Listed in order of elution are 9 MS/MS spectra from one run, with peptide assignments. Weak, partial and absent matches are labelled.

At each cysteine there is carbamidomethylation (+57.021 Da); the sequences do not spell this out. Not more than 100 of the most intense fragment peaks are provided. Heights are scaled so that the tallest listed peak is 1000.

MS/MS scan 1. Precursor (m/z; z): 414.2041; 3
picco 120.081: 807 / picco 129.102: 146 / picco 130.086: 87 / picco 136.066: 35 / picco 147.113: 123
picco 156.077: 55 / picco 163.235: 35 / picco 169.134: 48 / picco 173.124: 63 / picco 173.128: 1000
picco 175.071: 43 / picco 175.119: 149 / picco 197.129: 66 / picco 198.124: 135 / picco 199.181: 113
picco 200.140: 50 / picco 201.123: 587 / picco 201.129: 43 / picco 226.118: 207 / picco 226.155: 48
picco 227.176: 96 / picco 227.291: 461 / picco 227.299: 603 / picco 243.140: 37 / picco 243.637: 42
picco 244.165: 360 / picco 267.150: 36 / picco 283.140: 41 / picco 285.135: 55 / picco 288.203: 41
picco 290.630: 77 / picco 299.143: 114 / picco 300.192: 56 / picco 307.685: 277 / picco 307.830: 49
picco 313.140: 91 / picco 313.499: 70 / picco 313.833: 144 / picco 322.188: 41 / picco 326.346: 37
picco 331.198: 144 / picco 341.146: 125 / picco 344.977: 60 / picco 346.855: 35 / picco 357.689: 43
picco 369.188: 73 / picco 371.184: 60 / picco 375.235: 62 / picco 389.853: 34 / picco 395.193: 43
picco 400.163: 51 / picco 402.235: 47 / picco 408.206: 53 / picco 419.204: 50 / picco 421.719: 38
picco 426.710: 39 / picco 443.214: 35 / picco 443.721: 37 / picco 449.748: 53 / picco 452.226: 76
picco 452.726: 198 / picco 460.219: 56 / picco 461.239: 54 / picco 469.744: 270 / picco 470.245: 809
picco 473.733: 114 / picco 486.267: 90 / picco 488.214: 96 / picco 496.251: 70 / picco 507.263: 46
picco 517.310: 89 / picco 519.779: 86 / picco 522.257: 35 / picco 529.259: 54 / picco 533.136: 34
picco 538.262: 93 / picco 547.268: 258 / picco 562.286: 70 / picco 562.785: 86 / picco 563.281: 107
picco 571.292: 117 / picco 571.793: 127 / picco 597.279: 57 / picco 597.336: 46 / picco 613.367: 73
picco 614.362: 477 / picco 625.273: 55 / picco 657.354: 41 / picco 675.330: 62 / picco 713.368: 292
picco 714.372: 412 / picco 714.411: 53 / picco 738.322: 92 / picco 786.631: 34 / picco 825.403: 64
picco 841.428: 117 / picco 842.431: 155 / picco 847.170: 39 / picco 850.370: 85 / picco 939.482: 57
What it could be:
* FFRN[Deamidated]GDTASPK (confidence 0.75)
* none of these (confidence 0.25)
Annotation: imm. F 120.081, y1-H2O+ 129.102, y1-NH3+ 130.086, y1+ 147.113, y2-H2O+ 226.155, y5-H2O++ 243.140, y2+ 244.165, a2+ 267.150, y3+ 331.198, y4+ 402.235, y9++ 473.733, y10-H2O++ 538.262, y10++ 547.268, y7+ 675.330, b6+ 738.322

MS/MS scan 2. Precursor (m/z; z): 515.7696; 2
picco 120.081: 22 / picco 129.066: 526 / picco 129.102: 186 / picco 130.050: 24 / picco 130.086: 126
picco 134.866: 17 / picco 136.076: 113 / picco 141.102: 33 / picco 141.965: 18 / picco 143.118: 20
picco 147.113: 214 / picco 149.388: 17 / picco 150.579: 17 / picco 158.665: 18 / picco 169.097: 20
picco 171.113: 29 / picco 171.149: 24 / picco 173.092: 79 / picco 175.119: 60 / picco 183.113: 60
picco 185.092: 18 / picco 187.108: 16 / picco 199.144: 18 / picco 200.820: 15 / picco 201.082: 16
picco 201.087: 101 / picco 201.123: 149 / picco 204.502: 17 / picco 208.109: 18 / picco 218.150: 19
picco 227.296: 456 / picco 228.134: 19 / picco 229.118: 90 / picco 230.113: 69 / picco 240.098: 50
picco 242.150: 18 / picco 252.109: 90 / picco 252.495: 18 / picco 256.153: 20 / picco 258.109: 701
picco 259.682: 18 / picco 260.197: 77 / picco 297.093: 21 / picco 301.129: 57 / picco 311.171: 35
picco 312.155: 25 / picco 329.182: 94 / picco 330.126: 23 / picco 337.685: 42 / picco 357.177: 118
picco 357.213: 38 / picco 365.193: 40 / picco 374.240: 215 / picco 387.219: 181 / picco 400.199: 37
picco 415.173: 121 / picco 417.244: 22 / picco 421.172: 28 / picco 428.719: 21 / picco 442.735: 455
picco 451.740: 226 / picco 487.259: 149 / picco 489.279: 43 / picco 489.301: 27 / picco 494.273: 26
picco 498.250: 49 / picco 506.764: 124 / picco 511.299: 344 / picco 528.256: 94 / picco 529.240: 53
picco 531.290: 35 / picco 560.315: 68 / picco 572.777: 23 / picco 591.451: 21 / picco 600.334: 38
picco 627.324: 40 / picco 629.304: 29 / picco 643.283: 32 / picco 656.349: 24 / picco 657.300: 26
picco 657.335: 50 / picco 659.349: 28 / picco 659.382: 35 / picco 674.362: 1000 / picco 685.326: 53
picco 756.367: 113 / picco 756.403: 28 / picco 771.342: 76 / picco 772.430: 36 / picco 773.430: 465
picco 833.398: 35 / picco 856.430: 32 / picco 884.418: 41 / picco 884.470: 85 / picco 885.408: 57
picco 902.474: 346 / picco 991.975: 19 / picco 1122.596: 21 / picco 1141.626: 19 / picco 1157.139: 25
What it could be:
* GAEVYHNLK (confidence 0.99)
Annotation: b2+ 129.066, y1-H2O+ 129.102, y1-NH3+ 130.086, imm. Y 136.076, y1+ 147.113, int(AE-CO) 173.092, int(AE) 201.087, int(EV-CO) 201.123, int(NL) 228.134, int(EV) 229.118, a3+ 230.113, b3-H2O+ 240.098, int(HN) 252.109, y4++ 256.153, b3+ 258.109, y2+ 260.197, int(YH) 301.129, a4+ 329.182, y5++ 337.685, b4+ 357.177, y3-NH3+ 357.213, int(HNL) 365.193, y3+ 374.240, y6++ 387.219, int(VYH) 400.199, int(YHN) 415.173, y7-H2O++ 442.735, y7++ 451.740, y8++ 487.259, y4-NH3+ 494.273, precursor-H2O++ 506.764, y4+ 511.299, int(YHNL) 528.256, int(EVYH) 529.240, a6+ 629.304, b6+ 657.300, y5-NH3+ 657.335, y5+ 674.362, y6-NH3+ 756.403, b7+ 771.342, y6+ 773.430, a8+ 856.430, b8+ 884.418, y7-H2O+ 884.470, y7+ 902.474

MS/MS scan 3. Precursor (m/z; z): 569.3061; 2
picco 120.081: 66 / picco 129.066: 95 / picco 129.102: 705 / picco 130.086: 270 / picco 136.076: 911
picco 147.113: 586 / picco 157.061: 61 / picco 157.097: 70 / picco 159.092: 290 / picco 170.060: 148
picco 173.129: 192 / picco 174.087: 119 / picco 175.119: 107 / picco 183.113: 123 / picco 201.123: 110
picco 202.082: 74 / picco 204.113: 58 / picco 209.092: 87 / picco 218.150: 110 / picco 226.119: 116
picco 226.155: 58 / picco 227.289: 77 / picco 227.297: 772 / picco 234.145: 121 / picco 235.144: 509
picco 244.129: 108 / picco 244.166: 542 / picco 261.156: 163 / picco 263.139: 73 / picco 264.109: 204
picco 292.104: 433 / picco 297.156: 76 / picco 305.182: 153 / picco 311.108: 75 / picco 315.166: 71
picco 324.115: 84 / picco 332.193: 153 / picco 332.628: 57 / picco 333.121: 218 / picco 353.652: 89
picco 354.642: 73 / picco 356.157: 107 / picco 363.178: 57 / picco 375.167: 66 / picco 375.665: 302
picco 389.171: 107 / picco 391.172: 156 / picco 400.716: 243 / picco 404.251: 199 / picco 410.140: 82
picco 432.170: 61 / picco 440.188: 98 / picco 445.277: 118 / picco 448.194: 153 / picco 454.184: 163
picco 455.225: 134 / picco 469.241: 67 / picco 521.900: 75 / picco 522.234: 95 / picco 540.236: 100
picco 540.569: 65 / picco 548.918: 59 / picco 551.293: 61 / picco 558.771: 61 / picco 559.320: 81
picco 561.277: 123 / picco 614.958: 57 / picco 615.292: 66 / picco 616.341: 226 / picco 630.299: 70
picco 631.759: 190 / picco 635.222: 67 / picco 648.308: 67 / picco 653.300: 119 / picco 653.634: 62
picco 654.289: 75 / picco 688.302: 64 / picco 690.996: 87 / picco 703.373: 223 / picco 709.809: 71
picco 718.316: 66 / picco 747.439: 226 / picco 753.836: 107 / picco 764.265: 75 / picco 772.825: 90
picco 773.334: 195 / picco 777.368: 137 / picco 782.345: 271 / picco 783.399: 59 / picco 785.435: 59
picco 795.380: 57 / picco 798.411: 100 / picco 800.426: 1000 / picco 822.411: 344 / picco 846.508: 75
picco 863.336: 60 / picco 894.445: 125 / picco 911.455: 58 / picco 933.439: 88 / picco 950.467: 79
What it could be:
* N[Ammonia-loss]GHVGISFVPK (confidence 0.70)
* none of these (confidence 0.30)
Annotation: imm. F 120.081, y1-H2O+ 129.102, y1-NH3+ 130.086, y1+ 147.113, y2-H2O+ 226.155, y2+ 244.166, a3+ 264.109, b3+ 292.104, a4+ 363.178, b4+ 391.172, b5+ 448.194, y5-H2O+ 559.320, b6+ 561.277, b7-H2O+ 630.299, b7+ 648.308, y7+ 747.439, b8-H2O+ 777.368, b8+ 795.380, y8+ 846.508, b9+ 894.445

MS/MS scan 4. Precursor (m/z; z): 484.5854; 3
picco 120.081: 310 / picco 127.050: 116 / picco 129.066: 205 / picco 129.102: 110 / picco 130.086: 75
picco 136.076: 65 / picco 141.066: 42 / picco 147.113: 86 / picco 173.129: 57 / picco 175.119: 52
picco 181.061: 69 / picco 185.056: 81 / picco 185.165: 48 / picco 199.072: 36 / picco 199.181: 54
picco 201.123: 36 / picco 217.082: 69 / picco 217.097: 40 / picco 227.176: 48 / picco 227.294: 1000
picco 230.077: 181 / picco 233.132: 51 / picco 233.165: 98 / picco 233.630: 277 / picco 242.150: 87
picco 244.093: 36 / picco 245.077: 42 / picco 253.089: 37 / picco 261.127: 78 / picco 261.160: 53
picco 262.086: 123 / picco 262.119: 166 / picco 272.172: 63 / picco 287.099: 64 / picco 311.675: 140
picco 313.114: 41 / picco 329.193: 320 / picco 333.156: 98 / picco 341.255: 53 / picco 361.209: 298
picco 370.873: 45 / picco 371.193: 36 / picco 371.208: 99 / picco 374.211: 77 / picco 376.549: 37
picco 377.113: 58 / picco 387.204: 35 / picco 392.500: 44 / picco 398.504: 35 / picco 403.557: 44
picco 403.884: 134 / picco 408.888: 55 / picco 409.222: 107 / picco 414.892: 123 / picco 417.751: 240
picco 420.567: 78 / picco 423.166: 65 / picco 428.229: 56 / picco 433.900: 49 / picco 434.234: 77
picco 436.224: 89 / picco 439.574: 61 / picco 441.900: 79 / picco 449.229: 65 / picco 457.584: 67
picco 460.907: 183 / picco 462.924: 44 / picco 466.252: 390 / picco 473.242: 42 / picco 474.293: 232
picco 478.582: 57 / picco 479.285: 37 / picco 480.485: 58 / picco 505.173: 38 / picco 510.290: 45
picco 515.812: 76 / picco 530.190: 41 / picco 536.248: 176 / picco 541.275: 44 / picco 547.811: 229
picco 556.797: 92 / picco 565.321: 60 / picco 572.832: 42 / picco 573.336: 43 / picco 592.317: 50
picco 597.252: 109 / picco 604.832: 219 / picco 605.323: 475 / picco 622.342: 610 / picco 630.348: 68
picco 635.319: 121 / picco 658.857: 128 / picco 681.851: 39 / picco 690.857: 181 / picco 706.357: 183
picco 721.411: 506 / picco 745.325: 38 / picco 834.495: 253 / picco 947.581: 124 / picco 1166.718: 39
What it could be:
* AGN[Deamidated]NM[Oxidation]LLVGVHGPR (confidence 0.90)
* AGNN[Deamidated]M[Oxidation]LLVGVHGPR (confidence 0.05)
The fragments leave the site open.
Annotation, taking the likeliest candidate: b2+ 129.066, y1+ 175.119, int(LL-CO) 199.181, int(LL) 227.176, int(N[Deamidated]N) 230.077, int(M[Oxidation]L-CO) 233.132, y4++ 233.630, b3+ 244.093, int(M[Oxidation]L) 261.127, int(NM[Oxidation]) 262.086, y2+ 272.172, int(GN[Deamidated]N) 287.099, y6++ 311.675, y3+ 329.193, y7++ 361.209, int(M[Oxidation]LL) 374.211, int(N[Deamidated]NM[Oxidation]) 377.113, y11+++ 403.557, y8++ 417.751, y12+++ 441.900, y4-NH3+ 449.229, y13+++ 460.907, y4+ 466.252, y9++ 474.293, precursor-H2O+++ 478.582, b5+ 505.173, y10-CH4SO++ 515.812, y10++ 547.811, y5+ 565.321, y11-CH4SO++ 572.832, y11-CH4SO++ iso1 573.336, y11++ 604.832, y6+ 622.342, y13-CH4SO++ 658.857, y13++ 690.857, y7+ 721.411, y8+ 834.495, y9+ 947.581

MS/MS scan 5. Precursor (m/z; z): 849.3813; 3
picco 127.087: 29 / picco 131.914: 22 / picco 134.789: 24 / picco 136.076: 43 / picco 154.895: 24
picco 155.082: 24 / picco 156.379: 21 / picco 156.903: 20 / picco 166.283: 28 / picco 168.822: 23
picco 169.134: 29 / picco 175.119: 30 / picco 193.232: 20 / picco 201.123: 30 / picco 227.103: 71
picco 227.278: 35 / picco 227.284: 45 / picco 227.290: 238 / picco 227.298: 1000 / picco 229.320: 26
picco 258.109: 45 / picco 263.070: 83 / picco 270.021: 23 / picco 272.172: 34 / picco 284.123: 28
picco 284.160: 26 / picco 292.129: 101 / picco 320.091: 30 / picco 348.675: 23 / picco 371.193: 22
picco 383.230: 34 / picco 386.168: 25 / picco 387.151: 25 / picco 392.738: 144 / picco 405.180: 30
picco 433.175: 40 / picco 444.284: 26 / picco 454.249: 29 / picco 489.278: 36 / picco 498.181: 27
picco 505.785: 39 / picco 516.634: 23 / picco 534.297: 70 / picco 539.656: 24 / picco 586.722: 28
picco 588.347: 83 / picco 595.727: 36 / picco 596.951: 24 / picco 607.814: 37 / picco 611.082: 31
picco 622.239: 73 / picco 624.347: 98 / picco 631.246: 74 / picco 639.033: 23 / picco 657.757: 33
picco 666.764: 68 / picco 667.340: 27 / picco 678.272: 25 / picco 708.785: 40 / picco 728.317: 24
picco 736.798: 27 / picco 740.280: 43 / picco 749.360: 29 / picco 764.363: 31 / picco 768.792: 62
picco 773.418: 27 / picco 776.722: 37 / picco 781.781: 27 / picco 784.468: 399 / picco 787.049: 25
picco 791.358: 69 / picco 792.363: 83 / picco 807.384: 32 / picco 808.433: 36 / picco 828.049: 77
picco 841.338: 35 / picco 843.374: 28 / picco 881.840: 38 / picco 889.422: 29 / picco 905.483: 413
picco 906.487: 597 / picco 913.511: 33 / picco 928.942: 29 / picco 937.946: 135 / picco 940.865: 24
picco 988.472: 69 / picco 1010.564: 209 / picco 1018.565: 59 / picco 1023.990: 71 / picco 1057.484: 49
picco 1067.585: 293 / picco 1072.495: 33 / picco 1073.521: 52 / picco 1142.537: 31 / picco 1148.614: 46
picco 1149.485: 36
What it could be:
* M[Oxidation]DGLEEAHGMSAAM[Dioxidation]GPEPVVQSVR (confidence 0.25)
* M[Oxidation]DGLEEAHGM[Dioxidation]SAAMGPEPVVQSVR (confidence 0.10)
* none of these (confidence 0.65)
The fragments leave the site open.
Annotation, taking the likeliest candidate: y1+ 175.119, b2+ 263.070, int(GPE) 284.123, b3+ 320.091, y7++ 392.738, a4+ 405.180, b4+ 433.175, y4+ 489.278, y9++ 505.785, y10++ 534.297, y5+ 588.347, b14++ 740.280, b15++ 768.792, y7+ 784.468, precursor-CH4SO+++ 828.049, precursor-H2O+++ 843.374, b17++ 881.840, y8+ 913.511, y9+ 1010.564, y20++ 1057.484, y10+ 1067.585, y22++ 1142.537

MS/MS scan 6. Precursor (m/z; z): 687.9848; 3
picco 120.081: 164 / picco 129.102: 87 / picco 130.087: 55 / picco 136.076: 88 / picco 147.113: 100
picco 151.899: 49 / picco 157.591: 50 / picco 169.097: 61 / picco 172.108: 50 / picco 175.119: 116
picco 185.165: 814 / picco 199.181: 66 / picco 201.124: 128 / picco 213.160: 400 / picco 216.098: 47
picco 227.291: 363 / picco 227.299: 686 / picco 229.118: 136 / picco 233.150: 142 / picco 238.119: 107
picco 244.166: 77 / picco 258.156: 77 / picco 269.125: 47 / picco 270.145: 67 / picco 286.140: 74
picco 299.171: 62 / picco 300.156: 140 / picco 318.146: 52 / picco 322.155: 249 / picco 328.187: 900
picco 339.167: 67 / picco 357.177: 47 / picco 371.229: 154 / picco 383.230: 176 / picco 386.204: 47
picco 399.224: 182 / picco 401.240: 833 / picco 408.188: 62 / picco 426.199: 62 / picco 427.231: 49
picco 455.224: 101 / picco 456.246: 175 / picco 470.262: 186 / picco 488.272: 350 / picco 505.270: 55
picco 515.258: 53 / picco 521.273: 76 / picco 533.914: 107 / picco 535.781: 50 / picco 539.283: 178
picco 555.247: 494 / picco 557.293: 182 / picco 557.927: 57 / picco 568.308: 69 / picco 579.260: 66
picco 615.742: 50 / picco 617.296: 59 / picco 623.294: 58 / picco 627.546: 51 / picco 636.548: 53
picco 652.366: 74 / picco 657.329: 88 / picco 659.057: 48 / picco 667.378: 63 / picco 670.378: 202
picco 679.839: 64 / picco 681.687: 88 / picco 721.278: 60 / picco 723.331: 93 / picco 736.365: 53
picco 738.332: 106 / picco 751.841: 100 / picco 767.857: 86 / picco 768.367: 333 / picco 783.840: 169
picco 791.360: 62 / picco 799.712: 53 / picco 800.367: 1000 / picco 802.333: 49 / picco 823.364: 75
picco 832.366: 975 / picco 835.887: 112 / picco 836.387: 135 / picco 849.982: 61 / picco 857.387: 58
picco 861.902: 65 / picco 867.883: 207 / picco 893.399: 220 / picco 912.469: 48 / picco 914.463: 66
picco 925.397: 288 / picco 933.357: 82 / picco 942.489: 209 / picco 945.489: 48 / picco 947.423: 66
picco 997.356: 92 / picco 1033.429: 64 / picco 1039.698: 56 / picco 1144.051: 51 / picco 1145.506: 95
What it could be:
* VLDAPGGGSVLVM[Dioxidation]EHMDM[Oxidation]R (confidence 0.30)
* VLDAPGGGSVLVMEHM[Dioxidation]DM[Oxidation]R (confidence 0.10)
* none of these (confidence 0.60)
The fragments leave the site open.
Annotation, taking the likeliest candidate: y1+ 175.119, a2+ 185.165, b2+ 213.160, y2-CH4SO+ 258.156, int(PGGG) 269.125, int(LDA) 300.156, y2+ 322.155, b3+ 328.187, a4+ 371.229, b4+ 399.224, int(PGGGSV) 455.224, b9-H2O+ 736.365, y14-CH4SO++ 751.841, y14++ 783.840, y15-CH4SO++ 800.367, y15-H2O++ 823.364, y15++ 832.366, y16-CH4SO++ 835.887, y16-CH4SO++ iso1 836.387, b17-H2O++ 861.902, y16++ 867.883, y17-CH4SO++ 893.399, y17++ 925.397, y7-CH4SO+ 933.357, y7+ 997.356, y9-CH4SO+ 1145.506

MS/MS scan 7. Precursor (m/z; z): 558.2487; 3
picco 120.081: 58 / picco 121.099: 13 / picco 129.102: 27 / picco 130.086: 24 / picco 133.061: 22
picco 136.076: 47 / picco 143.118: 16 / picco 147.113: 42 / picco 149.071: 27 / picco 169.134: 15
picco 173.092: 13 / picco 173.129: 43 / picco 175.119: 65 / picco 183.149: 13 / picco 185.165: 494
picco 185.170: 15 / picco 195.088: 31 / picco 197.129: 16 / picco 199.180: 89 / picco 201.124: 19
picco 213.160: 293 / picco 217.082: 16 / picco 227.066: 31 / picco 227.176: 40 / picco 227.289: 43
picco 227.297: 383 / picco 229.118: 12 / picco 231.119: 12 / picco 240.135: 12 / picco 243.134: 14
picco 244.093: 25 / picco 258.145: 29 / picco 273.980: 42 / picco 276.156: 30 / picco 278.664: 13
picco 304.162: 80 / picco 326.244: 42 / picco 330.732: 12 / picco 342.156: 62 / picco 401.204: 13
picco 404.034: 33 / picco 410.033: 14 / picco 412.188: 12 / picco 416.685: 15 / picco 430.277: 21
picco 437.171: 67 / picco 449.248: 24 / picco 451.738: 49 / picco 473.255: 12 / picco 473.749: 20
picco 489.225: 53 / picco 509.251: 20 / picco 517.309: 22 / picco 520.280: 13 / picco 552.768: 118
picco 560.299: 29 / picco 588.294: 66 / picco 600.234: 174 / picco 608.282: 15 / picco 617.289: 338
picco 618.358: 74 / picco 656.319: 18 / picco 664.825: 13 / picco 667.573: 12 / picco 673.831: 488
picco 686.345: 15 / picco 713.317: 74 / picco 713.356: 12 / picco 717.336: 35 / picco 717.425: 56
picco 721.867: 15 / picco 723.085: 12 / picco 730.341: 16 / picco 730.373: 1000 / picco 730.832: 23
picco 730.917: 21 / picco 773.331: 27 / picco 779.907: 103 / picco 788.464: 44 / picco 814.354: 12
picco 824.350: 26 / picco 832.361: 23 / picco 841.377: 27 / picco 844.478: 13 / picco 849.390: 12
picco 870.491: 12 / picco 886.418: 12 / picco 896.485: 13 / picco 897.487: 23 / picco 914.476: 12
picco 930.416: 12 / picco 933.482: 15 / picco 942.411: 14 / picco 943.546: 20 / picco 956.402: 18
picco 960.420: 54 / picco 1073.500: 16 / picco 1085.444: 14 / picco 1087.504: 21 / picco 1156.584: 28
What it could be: no confident match

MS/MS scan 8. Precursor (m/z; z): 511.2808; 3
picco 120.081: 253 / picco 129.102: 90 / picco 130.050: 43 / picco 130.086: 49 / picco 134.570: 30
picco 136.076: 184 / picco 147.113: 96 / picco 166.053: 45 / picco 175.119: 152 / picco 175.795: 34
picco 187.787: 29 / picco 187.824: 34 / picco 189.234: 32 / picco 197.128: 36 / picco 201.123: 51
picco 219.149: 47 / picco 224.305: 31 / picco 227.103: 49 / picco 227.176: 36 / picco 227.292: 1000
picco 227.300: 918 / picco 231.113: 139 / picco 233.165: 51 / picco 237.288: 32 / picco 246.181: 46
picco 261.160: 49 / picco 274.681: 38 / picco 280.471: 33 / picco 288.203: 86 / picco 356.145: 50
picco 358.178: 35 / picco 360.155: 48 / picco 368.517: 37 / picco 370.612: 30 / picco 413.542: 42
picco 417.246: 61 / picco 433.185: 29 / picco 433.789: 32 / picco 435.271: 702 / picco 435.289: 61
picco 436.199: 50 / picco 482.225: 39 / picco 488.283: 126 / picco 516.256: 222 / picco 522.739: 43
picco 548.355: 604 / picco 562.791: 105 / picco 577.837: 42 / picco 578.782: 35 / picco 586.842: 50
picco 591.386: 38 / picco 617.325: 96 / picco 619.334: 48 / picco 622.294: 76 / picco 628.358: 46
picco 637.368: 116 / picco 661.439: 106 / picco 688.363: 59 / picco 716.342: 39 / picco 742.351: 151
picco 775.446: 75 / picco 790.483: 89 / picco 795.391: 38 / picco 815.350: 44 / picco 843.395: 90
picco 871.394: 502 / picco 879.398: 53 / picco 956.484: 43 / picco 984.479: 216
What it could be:
* EFTRPE[Dehydrated]EIIFLR (confidence 0.35)
* E[Dehydrated]FTRPEEIIFLR (confidence 0.25)
* EFT[Dehydrated]RPEEIIFLR (confidence 0.25)
* none of these (confidence 0.15)
The fragments leave the site open.
Annotation, taking the likeliest candidate: imm. F 120.081, y1+ 175.119, int(II) 227.176, int(IF-CO) 233.165, int(IF) 261.160, y4++ 274.681, y2+ 288.203, b3-H2O+ 360.155, y3+ 435.271, b7++ 436.199, b4-H2O+ 516.256, y4+ 548.355, y9++ 577.837, y10++ 628.358, y5+ 661.439, b6+ 742.351, y6+ 790.483, a7+ 843.395, b7+ 871.394, a8+ 956.484, b8+ 984.479

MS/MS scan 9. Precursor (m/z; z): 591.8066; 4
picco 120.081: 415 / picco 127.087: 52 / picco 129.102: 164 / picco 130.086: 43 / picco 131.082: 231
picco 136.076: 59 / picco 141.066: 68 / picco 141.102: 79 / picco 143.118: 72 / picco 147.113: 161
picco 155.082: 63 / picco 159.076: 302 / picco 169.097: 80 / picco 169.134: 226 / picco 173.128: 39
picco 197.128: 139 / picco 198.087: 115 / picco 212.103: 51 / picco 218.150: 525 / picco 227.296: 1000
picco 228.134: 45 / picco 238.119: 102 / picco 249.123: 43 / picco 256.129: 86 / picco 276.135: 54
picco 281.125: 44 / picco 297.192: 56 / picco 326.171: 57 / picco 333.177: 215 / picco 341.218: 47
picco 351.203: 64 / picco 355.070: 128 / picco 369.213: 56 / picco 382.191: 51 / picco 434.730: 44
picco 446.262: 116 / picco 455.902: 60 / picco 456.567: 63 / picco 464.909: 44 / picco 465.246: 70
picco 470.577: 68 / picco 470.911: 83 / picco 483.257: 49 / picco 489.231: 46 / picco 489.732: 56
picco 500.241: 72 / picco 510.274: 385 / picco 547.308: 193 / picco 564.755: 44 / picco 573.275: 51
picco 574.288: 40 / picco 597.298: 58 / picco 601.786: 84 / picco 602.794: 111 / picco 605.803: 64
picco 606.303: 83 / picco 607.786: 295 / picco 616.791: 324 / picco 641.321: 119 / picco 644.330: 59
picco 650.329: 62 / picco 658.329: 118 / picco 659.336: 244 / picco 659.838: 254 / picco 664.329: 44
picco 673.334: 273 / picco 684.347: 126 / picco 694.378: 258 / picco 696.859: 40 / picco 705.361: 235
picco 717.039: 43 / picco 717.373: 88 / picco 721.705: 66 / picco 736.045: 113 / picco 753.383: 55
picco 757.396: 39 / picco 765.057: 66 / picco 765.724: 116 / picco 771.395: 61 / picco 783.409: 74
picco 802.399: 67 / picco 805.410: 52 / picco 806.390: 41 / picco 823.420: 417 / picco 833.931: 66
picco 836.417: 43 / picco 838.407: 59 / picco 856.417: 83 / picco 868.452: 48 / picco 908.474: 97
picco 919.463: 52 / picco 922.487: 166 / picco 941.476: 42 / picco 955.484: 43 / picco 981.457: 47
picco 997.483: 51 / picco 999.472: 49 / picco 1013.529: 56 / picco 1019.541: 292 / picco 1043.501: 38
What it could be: none found

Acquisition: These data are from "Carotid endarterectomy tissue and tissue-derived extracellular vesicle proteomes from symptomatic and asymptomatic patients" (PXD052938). The sample derives from Homo sapiens. The proteins underwent trypsin digestion. The peptide ions were fragmented by HCD; the mass spectrometer was Orbitrap Exploris 480.